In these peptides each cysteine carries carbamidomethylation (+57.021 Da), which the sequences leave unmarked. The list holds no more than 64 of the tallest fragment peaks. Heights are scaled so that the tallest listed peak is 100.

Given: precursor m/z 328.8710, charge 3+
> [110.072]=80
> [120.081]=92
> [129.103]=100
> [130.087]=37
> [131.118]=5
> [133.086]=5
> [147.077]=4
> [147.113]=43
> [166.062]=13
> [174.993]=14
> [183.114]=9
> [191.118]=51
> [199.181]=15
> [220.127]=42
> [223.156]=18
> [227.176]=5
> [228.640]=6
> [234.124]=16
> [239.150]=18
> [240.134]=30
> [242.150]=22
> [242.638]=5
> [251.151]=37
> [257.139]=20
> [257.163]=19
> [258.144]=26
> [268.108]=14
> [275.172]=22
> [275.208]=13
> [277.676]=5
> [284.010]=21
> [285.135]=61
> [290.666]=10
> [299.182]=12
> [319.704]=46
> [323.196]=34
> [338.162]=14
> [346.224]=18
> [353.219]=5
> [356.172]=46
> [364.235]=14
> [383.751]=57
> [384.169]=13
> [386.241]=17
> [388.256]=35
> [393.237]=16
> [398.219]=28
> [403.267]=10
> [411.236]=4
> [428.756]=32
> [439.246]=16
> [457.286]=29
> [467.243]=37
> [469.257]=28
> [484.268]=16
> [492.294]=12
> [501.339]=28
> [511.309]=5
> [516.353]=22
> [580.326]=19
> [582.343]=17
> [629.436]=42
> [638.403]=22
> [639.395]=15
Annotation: 147.113 (y(1)+), 275.172 (y(2)+), 388.256 (y(3)+), 501.339 (y(4)+), 638.403 (y(5)+), 319.704 (y(5)++), 393.237 (y(6)++), 428.756 (y(7)++), 484.268 (b(4)+), 242.638 (b(4)++), 299.182 (b(5)++), 129.103 (y(1)-H2O+), 130.087 (y(1)-NH3+), 257.163 (y(2)-H2O+), 258.144 (y(2)-NH3+), 183.114 (b(2)-NH3+), 467.243 (b(4)-NH3+), 234.124 (b(4)-NH3++), 580.326 (b(5)-NH3+), 290.666 (b(5)-NH3++), 411.236 (b(7)-NH3++), 323.196 (precursor-NH3+++), 199.181 (int(LL-CO)), 223.156 (int(HL-CO)), 227.176 (int(LL)), 242.150 (int(LQ)), 251.151 (int(HL)), 257.139 (int(FH-CO)), 285.135 (int(FH)), 356.172 (int(AFH)), 364.235 (int(HLL)), 398.219 (int(FHL)), 469.257 (int(AFHL)), 492.294 (int(HLLQ)), 110.072 (imm(H)), 120.081 (imm(F))
Candidate peptides:
- KAFHLLQK [0.99]
Modified residues: none
Theoretical neutral mass: 983.5916 Da
Error: -0.5 ppm
Intensity explained: 67%
Backbone bonds with an ion: 7 of 7
Organism: Homo sapiens

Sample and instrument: The sample was sourced from Homo sapiens. The fragmentation method was HCD.